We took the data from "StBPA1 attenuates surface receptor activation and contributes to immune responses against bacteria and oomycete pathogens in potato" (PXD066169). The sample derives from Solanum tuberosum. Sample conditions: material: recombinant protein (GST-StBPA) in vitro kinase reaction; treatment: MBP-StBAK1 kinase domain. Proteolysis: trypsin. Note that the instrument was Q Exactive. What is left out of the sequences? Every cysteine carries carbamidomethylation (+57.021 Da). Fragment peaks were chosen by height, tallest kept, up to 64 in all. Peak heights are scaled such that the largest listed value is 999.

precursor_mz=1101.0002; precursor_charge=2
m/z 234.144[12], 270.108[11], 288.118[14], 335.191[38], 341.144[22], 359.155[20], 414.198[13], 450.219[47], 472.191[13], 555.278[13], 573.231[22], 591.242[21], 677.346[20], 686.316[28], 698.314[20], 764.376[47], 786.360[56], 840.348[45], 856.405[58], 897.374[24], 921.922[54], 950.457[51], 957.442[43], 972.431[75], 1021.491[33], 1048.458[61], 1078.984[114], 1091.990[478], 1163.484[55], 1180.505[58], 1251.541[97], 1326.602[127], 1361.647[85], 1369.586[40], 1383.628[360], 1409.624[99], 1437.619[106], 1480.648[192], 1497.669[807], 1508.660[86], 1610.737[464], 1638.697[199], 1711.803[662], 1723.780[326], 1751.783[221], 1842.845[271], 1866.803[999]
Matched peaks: none made
Match: no peptide assigned